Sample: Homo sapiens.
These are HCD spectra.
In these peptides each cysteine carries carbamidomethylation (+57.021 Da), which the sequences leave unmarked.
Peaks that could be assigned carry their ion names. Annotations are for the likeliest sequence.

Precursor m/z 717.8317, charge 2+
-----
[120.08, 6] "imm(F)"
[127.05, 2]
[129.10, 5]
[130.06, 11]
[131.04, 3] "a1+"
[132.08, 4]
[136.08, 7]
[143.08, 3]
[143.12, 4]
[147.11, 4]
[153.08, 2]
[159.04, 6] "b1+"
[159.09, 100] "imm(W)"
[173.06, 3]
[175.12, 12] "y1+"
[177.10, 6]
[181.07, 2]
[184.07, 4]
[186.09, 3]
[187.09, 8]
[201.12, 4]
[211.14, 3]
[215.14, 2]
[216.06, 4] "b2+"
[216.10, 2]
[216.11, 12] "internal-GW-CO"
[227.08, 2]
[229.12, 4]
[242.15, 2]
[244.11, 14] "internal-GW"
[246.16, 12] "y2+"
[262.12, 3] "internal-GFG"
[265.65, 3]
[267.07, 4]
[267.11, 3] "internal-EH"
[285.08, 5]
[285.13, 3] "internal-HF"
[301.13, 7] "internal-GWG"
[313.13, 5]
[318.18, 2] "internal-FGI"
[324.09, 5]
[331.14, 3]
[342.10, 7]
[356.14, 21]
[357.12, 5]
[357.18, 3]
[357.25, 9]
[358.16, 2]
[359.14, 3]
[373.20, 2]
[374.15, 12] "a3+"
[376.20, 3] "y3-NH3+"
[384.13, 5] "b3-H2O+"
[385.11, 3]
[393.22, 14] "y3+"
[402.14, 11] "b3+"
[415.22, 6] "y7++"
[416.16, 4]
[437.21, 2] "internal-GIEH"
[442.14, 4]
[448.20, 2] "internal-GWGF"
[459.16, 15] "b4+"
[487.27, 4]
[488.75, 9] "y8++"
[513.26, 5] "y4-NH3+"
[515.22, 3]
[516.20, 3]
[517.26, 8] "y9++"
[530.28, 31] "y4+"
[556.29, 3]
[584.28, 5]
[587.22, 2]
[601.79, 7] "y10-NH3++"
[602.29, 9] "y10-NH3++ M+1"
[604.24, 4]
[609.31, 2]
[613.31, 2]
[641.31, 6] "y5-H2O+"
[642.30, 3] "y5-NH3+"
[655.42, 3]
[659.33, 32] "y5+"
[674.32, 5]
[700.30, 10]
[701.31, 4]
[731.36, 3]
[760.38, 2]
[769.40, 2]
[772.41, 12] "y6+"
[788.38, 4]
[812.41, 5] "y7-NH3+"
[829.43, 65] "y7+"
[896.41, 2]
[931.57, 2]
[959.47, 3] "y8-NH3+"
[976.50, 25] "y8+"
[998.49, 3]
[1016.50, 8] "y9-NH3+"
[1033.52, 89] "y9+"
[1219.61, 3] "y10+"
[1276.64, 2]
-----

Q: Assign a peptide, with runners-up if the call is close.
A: (+43.01)-DGWGFGIEHFAR
Confidence: 99%
Close rivals: -

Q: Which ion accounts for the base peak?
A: m/z 159.09 is labelled imm(W), which refers to the immonium ion of tryptophan.